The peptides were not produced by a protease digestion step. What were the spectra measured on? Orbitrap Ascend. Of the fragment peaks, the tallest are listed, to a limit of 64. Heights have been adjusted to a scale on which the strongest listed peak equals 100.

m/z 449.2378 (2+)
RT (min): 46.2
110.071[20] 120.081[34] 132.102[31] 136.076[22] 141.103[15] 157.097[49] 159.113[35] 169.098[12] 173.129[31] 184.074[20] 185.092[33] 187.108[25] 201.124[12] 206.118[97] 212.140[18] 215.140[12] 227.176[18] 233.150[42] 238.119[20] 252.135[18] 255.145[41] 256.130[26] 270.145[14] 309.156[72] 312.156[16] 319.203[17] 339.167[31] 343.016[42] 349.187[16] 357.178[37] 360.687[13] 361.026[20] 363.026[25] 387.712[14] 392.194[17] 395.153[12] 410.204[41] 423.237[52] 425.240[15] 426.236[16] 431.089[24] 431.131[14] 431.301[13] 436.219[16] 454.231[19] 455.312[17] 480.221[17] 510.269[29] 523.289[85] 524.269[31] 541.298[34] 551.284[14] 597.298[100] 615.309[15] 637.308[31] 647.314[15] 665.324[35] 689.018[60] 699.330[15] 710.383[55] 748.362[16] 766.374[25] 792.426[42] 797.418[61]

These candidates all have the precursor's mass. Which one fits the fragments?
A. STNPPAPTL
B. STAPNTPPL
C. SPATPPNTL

The peptide is SPATPPNTL (C). Compare the matched b and y ions: 4 for A, 4 for B and 10 for C.

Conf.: 0.98
Assignments: 132.102 -> y1; 157.097 -> a2; 185.092 -> b2; 215.140 -> y2-H2O; 233.150 -> y2; 238.119 -> b3-H2O; 252.135 -> internal-PAT-H2O; 256.130 -> b3; 270.145 -> internal-PAT; 309.156 -> internal-PPN; 339.167 -> b4-H2O; 357.178 -> b4; 410.204 -> internal-TPPN; 426.236 -> y4-H2O; 436.219 -> b5-H2O; 454.231 -> b5; 523.289 -> y5-H2O; 524.269 -> y5-NH3; 541.298 -> y5; 551.284 -> b6; 647.314 -> b7-H2O; 665.324 -> b7; 748.362 -> b8-H2O; 766.374 -> b8; 792.426 -> y8-H2O
Probable second peptide in the scan: VSISSPAHV (2+, m/z 448.75): 187.108 -> b2; 255.145 -> y2; 423.237 -> y4; 510.269 -> y5; 597.298 -> y6; 710.383 -> y7; 797.418 -> y8